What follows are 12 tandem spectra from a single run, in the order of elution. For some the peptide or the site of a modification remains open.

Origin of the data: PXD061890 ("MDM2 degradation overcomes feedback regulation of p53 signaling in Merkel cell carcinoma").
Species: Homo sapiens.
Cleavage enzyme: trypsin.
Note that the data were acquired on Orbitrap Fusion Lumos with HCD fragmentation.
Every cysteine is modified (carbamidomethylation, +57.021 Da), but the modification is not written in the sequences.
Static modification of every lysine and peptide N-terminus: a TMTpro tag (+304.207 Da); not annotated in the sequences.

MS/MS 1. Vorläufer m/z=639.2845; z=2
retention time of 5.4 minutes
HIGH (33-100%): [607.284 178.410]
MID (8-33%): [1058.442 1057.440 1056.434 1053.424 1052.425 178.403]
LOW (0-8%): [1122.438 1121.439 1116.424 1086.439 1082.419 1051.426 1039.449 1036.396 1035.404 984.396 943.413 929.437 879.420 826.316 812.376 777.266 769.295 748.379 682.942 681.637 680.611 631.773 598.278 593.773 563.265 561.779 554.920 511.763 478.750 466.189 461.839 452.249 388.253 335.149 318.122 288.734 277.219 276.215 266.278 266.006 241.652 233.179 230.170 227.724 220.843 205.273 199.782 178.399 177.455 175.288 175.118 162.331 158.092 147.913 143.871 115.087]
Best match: M(ox)GSSEMCR
Est. probability: 75%
Neutral mass: 1276.554 Da
Assignments:
  175.118 y1
  335.149 y2
  466.189 y3
  769.295 y6
  826.316 y7
  452.249 b1
  812.376 b5
  943.413 b6
  158.092 y1-NH3
  318.122 y2-NH3
  748.379 b5-CH4SO
  879.420 b6-CH4SO
  1039.449 b7-CH4SO
  607.284 precursor-CH4SO(2+)

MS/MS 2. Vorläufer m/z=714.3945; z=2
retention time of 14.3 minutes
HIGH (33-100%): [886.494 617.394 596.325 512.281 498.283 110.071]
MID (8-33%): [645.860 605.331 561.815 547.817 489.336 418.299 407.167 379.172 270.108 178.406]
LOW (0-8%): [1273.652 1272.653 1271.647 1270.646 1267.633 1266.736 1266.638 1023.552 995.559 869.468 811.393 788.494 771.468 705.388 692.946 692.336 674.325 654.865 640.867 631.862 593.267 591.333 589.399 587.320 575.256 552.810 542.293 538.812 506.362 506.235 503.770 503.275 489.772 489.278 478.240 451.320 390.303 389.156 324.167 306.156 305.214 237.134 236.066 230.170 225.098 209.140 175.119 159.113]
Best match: IAQPGDHVSVT
Est. probability: 99%
Theoretical neutral mass: 1426.7741 Da
Error: +0.3 ppm
Source protein: DNA replication licensing factor MCM7 (MCM7, P33993)
Residues: 264-274
Organism: Homo sapiens
Neutral mass: 1426.774 Da
Assignments:
  542.293 y5
  811.393 y8
  418.299 b1
  489.336 b2
  617.394 b3
  771.468 b5
  886.494 b6
  1023.552 b7
  512.281 b7(2+)
  561.815 b8(2+)
  605.331 b9(2+)
  654.865 b10(2+)
  869.468 b6-NH3
  503.275 b7-H2O(2+)
  503.770 b7-NH3(2+)
  552.810 b8-H2O(2+)
  596.325 b9-H2O(2+)
  645.860 b10-H2O(2+)
  390.303 a1
  589.399 a3
  995.559 a7
  705.388 precursor-H2O(2+)
  209.140 int(HV-CO)
  237.134 int(HV)
  270.108 int(PGD)
  306.156 int(HVS-H2O)
  324.167 int(HVS)
  407.167 int(PGDH)
  506.235 int(PGDHV)
  593.267 int(PGDHVS)
  110.071 immonium H
  305.214 whole tag

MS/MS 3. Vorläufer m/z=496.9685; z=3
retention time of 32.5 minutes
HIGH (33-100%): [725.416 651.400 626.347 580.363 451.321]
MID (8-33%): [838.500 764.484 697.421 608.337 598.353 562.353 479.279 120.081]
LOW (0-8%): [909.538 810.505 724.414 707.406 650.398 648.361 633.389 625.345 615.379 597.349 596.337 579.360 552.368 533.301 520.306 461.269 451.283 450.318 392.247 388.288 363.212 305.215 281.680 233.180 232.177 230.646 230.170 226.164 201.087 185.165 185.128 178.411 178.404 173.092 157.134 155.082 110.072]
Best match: SSFVLAEK
Est. probability: 99%
Theoretical neutral mass: 1487.8845 Da
Error: -0.5 ppm
Source protein: Fatty acid synthase (FASN, P49327)
Residues: 2107-2114
Organism: Homo sapiens
Neutral mass: 1487.884 Da
Assignments:
  451.321 y1
  226.164 y1(2+)
  580.363 y2
  651.400 y3
  764.484 y4
  392.247 b1
  479.279 b2
  626.347 b3
  725.416 b4
  838.500 b5
  909.538 b6
  562.353 y2-H2O
  281.680 y2-H2O(2+)
  633.389 y3-H2O
  461.269 b2-H2O
  608.337 b3-H2O
  707.406 b4-H2O
  451.283 a2
  598.353 a3
  697.421 a4
  810.505 a5
  157.134 int(LA-CO)
  173.092 int(AE-CO)
  185.128 int(LA)
  201.087 int(AE)
  120.081 immonium F
  305.215 whole tag

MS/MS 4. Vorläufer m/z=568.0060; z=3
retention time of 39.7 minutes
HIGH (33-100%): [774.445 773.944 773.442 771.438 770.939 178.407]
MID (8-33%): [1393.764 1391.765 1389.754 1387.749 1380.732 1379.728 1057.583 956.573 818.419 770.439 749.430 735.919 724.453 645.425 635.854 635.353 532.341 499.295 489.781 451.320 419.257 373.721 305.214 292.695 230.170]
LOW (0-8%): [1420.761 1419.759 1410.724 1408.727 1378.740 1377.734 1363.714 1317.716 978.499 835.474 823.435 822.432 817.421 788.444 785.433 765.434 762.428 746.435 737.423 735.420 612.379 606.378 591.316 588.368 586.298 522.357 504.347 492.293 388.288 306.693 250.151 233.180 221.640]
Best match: not identified
Neutral mass: 1700.996 Da

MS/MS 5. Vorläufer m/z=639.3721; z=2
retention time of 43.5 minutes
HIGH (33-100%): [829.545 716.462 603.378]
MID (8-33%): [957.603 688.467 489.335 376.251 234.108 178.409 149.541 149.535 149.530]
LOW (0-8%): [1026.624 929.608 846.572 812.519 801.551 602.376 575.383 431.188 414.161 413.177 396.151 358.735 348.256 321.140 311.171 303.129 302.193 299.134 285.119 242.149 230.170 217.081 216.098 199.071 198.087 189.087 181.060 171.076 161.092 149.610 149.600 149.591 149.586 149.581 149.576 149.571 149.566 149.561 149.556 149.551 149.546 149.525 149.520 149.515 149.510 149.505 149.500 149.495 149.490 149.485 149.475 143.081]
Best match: ALNILQSTN
Est. probability: 99%
Theoretical neutral mass: 1276.7312 Da
Error: -1.2 ppm
Source protein: Replication factor C subunit 5 (RFC5, P40937)
Residues: 216-224
Organism: Homo sapiens
Neutral mass: 1276.730 Da
Assignments:
  234.108 y2
  321.140 y3
  376.251 b1
  489.335 b2
  603.378 b3
  716.462 b4
  829.545 b5
  957.603 b6
  216.098 y2-H2O
  217.081 y2-NH3
  303.129 y3-H2O
  431.188 y4-H2O
  812.519 b5-NH3
  1026.624 b7-H2O
  348.256 a1
  575.383 a3
  688.467 a4
  801.551 a5
  929.608 a6
  161.092 int(ST-CO)
  171.076 int(ST-H2O)
  189.087 int(ST)
  242.149 int(LQ)

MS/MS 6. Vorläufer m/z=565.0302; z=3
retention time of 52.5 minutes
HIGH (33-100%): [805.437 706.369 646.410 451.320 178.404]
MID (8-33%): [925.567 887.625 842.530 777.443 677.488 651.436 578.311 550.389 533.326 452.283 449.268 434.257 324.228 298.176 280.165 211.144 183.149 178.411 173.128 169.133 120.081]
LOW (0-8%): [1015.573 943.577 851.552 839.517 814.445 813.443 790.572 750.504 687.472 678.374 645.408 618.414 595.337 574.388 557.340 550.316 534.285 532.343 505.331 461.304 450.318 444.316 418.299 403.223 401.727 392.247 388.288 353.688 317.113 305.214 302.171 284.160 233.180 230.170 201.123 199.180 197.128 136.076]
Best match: EVIPVTVTVK
Est. probability: 99%
Theoretical neutral mass: 1692.0683 Da
Error: +0.3 ppm
Source protein: Acetyl-CoA acetyltransferase, mitochondrial (ACAT1, P24752)
Residues: 234-243
Organism: Homo sapiens
Neutral mass: 1692.069 Da
Assignments:
  451.320 y1
  550.389 y2
  651.436 y3
  750.504 y4
  851.552 y5
  434.257 b1
  533.326 b2
  646.410 b3
  842.530 b5
  943.577 b6
  925.567 b6-H2O
  505.331 a2
  618.414 a3
  280.165 int(PVT-H2O)
  284.160 int(TVT-H2O)
  298.176 int(PVT)
  302.171 int(TVT)
  305.214 whole tag

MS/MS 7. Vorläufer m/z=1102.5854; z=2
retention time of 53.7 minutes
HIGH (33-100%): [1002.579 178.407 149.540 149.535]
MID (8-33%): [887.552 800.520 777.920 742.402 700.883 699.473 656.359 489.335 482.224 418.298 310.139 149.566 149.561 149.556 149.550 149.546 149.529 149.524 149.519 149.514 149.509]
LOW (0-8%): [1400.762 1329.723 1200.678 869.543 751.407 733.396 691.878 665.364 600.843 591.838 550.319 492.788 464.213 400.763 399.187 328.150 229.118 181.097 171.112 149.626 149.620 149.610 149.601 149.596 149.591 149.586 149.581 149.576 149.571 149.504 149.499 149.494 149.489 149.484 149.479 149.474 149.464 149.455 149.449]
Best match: LAPITSDPTEATAVGAVEAS
Est. probability: 90%
Theoretical neutral mass: 2203.1544 Da
Error: +0.8 ppm
Source protein: Pyruvate kinase PKM (PKM, P14618)
Residues: 401-420
Organism: Homo sapiens
Neutral mass: 2203.156 Da
Assignments:
  418.298 b1
  489.335 b2
  699.473 b4
  800.520 b5
  887.552 b6
  1002.579 b7
  1200.678 b9
  1329.723 b10
  1400.762 b11
  869.543 b6-H2O
  310.139 int(PTE-H2O)
  328.150 int(PTE)
  399.187 int(PTEA)

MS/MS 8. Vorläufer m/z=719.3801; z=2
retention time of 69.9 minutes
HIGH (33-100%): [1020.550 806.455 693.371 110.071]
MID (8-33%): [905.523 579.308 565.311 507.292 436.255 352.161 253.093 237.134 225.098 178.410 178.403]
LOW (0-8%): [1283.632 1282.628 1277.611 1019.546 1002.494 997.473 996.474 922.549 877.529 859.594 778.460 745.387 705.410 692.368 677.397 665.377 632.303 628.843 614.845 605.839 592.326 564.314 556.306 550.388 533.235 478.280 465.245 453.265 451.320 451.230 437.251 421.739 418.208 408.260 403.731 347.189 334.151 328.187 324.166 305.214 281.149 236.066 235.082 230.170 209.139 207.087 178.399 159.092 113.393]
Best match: none found
Neutral mass: 1436.746 Da

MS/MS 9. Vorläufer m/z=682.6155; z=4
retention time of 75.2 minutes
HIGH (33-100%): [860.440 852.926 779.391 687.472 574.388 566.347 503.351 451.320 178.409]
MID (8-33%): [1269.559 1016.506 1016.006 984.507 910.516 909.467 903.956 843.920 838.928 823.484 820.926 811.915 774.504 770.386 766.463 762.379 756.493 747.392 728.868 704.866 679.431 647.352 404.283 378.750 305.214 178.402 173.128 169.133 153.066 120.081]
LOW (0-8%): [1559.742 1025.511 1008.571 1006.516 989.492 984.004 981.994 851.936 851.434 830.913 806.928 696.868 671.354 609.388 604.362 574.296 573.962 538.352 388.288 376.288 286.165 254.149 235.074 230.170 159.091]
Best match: unknown
Neutral mass: 2726.433 Da

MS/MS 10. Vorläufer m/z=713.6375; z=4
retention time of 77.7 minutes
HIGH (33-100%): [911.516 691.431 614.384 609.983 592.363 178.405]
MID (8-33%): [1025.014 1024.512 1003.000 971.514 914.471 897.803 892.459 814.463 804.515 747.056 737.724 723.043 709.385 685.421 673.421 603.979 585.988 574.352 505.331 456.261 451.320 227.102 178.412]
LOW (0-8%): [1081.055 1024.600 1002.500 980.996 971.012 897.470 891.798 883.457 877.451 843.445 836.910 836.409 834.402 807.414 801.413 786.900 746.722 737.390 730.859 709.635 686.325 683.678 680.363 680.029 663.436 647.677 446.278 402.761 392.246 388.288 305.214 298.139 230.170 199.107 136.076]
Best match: SLSVLSSSTIIANPDIPEAYK and a calcium ion in place of two protons (+37.947 Da), position not fixed by the fragments
Est. probability: 90%
Source protein: Replication protein A 70 kDa DNA-binding subunit (RPA1, P27694)
Residues: 390-410
Organism: Homo sapiens
Neutral mass: 2850.521 Da
Assignments:
  451.320 y1
  614.384 y2
  685.421 y3
  814.463 y4
  911.516 y5
  456.261 y5(2+)
  1024.600 y6
  786.900 y11(2+)
  843.445 y12(2+)
  980.996 y15(2+)
  1024.512 y16(2+)
  1081.055 y17(2+)
  392.246 b1
  505.331 b2
  592.363 b3
  691.431 b4
  804.515 b5
  686.325 y9-NH3(2+)
  574.352 b3-H2O
  673.421 b4-H2O
  663.436 a4
  709.385 precursor-NH3(4+)
  199.107 int(PE-CO)
  227.102 int(PE)
  298.139 int(PEA)
  136.076 immonium Y
  305.214 whole tag
  709.635 precursor-NH3(4+) isotope
  1025.014 y16(2+) isotope

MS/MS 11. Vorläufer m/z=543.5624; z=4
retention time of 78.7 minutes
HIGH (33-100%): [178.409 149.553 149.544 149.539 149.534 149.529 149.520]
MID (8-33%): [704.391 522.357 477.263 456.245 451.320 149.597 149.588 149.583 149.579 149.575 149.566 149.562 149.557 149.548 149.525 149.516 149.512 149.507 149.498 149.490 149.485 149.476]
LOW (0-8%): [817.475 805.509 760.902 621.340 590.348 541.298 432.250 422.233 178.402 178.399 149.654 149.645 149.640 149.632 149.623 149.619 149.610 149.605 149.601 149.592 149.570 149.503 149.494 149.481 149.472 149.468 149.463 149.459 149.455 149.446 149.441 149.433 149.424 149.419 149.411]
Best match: GDINILLIGDPSVAK with a calcium ion in place of two protons (+37.947 Da); the site is not settled
Est. probability: 40%
Neutral mass: 2170.220 Da
Assignments:
  451.320 y1
  522.357 y2
  805.509 y5
  621.340 y9(2+)
  477.263 b2
  590.348 b3
  704.391 b4
  817.475 b5

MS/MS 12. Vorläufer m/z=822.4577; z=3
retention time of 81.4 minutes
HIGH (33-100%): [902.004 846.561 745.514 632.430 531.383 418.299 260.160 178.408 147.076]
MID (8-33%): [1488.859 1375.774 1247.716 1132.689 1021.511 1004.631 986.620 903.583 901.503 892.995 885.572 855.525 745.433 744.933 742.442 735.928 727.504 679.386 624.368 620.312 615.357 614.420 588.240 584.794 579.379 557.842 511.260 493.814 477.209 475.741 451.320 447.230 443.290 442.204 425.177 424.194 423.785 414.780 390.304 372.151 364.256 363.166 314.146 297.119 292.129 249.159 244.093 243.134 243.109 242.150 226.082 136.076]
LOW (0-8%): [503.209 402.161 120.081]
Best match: IITITGTQDQIQNAQYLLQ
Est. probability: 99%
Theoretical neutral mass: 2464.3498 Da
Error: +0.6 ppm
Source protein: Heterogeneous nuclear ribonucleoprotein K (HNRNPK, P61978)
Residues: 434-452
Organism: Homo sapiens
Neutral mass: 2464.351 Da
Assignments:
  147.076 y1
  260.160 y2
  418.299 b1
  531.383 b2
  632.430 b3
  745.514 b4
  846.561 b5
  903.583 b6
  1004.631 b7
  1132.689 b8
  1247.716 b9
  1375.774 b10
  1488.859 b11
  242.150 y2-H2O
  243.134 y2-NH3
  614.420 b3-H2O
  727.504 b4-H2O
  885.572 b6-H2O
  986.620 b7-H2O
  390.304 a1
  243.109 int(QN)
  244.093 int(QD)
  292.129 int(QY)
  314.146 int(QNA)
  363.166 int(AQY)
  372.151 int(QDQ)
  402.161 int(GTQD)
  442.204 int(QNAQ)
  477.209 int(NAQY)
  136.076 immonium Y